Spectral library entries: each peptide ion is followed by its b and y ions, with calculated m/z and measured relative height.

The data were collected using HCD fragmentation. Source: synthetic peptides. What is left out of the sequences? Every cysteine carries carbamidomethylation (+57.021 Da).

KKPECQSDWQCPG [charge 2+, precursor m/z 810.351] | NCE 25
724.3083, int 100 b11++
173.0921, int 37 y2
333.1227, int 31 y3
1287.5786, int 12 b10
644.2930, int 11 b10++
257.1972, int 9 b2
973.4407, int 7 b8
772.8347, int 7 b12++
1159.5200, int 5 b9
1447.6093, int 4 b11
1363.5042, int 4 y11
647.2606, int 3 y5
771.3818, int 3 b6
483.2926, int 2 b4
461.1813, int 2 y4
858.4138, int 1 b7
580.2637, int 1 b9++
643.3232, int 1 b5
1137.4088, int 1 y9
977.3782, int 1 y8
746.3032, int 1 y12++
849.3196, int 1 y7

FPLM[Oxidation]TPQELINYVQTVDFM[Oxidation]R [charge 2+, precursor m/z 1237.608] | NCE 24
606.2956, int 100 b5
584.2497, int 86 y4
912.4244, int 73 y7
1288.5990, int 62 y10
505.2479, int 55 b4
469.2228, int 45 y3
784.3658, int 43 y6
1868.9211, int 42 y15
1011.4928, int 42 y8
1401.6831, int 35 y11
1186.6177, int 31 b10
934.9642, int 28 y15++
960.4495, int 25 b8
683.3181, int 24 y5
1300.6606, int 22 b11
831.4069, int 16 b7
245.1284, int 13 b2

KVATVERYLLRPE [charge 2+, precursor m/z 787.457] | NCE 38
245.1132, int 100 y2
665.4037, int 86 b11++
790.4457, int 37 y6
473.7771, int 35 y7++
1060.6150, int 29 b9
228.1707, int 26 b2
673.8750, int 24 y11++
627.3824, int 22 y5
401.2143, int 20 y3
713.9301, int 18 b12++
1173.6990, int 15 b10
299.2078, int 14 b3
946.5469, int 13 y7
638.3564, int 13 y10++
474.2691, int 12 b8++
514.2984, int 12 y4
148.0604, int 11 y1
784.4676, int 9 b7
587.8326, int 8 y9++
628.3665, int 8 b6
530.8111, int 8 b9++
947.5309, int 7 b8
400.2554, int 5 b4
538.2984, int 5 y8++

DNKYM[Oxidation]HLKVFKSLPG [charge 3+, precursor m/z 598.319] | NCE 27
173.0921, int 100 y2
810.9319, int 29 b13++
718.3920, int 14 y12++
782.4395, int 9 y13++
286.1761, int 8 y3
754.3900, int 7 b12++
747.4399, int 5 y7
523.7581, int 4 b8++
710.8739, int 4 b11++
648.3715, int 4 y6
875.5349, int 4 y8
805.3298, int 3 b6
403.1685, int 3 b6++
230.0771, int 3 b2
459.7105, int 3 b7++
438.2711, int 2 y8++
636.8603, int 2 y11++
521.2354, int 2 b4
494.8131, int 2 y9++
358.1721, int 2 b3
646.8264, int 2 b10++
918.4138, int 2 b7
501.3031, int 2 y5

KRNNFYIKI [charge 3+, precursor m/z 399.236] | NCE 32
260.1969, int 100 y2
823.4210, int 55 b6
132.1019, int 49 y1
513.2892, int 28 b4
660.3576, int 24 b5
373.2809, int 21 y3
412.2141, int 20 b6++
936.5050, int 19 b7
536.3442, int 15 y4
330.6824, int 13 b5++
257.1483, int 7 b4++
285.2033, int 6 b2
468.7561, int 5 b7++
200.1268, int 4 b3++
534.3035, int 2 y8++

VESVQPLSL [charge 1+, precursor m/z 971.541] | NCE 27
429.2708, int 100 y4
543.2773, int 22 b5
557.3293, int 16 y5
316.1503, int 15 b3
415.2187, int 11 b4
229.1183, int 10 b2
753.4141, int 9 b7
219.1339, int 6 y2
840.4462, int 5 b8
640.3301, int 5 b6
332.2180, int 3 y3
743.4298, int 1 y7
656.3978, int 1 y6

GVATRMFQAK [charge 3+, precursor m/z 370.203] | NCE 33
147.1128, int 100 y1
476.7553, int 90 y8++
624.3174, int 52 y5
218.1499, int 49 y2
157.0972, int 42 b2
312.6623, int 17 y5++
441.2367, int 17 y7++
780.4185, int 13 y6
763.3920, int 12 b7
493.2769, int 7 y4
382.1996, int 6 b7++
881.4662, int 5 y7
346.2085, int 5 y3
228.1343, int 3 b3

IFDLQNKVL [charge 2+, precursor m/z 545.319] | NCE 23
829.4778, int 100 y7
479.7715, int 99 b8++
261.1598, int 80 b2
132.1019, int 71 y1
430.2372, int 55 b7++
958.5356, int 54 b8
859.4672, int 54 b7
376.1867, int 50 b3
976.5462, int 33 y8
231.1703, int 23 y2
473.3082, int 21 y4
601.3668, int 20 y5
714.4509, int 18 y6
489.2708, int 17 b4
488.7767, int 15 y8++
617.3293, int 15 b5
731.3723, int 10 b6
359.2653, int 8 y3
357.7291, int 1 y6++

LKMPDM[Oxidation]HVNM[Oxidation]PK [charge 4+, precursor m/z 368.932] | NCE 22
453.8788, int 100 y11+++
550.7468, int 46 y9++
444.7069, int 16 y7++
505.2439, int 10 y4
616.2670, int 9 y10++
242.1863, int 9 b2
541.7597, int 7 b9++
502.2204, int 6 y8++
244.1656, int 6 y2
435.2040, int 5 b7++
604.3123, int 5 y5
367.5003, int 4 y9+++
411.1805, int 4 y10+++
361.5089, int 3 b9+++
373.2268, int 3 b3
302.6598, int 3 y5++
147.1128, int 3 y1
371.1892, int 3 y6++
293.1569, int 3 b5++
741.3712, int 1 y6
187.1170, int 1 b3++
615.2774, int 1 b10++
391.2010, int 1 y3

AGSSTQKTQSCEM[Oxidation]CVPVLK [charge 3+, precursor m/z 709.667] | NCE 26
456.3181, int 100 y4
912.9363, int 52 y15++
862.4124, int 35 y14++
956.4523, int 34 y16++
715.4171, int 32 y6
147.1128, int 31 y1
991.4951, int 28 y8
798.3831, int 26 y13++
576.2665, int 22 y9++
260.1969, int 22 y2
1238.5577, int 20 y10
619.7825, int 19 y10++
129.0659, int 17 b2
216.0979, int 17 b3
889.4374, int 17 b9
999.9683, int 12 y17++
706.7927, int 12 b13++
555.3865, int 10 y5
1151.5258, int 9 y9
431.7299, int 9 y7++
633.2750, int 9 b12++
761.3788, int 8 b8
836.3422, int 8 b15++
990.9448, int 7 b18++
358.2122, int 7 y6++
1136.5001, int 6 b11
303.1299, int 5 b4

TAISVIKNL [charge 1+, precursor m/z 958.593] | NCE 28
472.2766, int 100 b5
374.2398, int 90 y3
487.3239, int 68 y4
585.3607, int 55 b6
373.2082, int 32 b4
827.4985, int 29 b8
673.4243, int 27 y6
286.1761, int 22 b3
713.4556, int 22 b7
586.3923, int 11 y5
246.1448, int 9 y2
786.5084, int 8 y7
173.0921, int 7 b2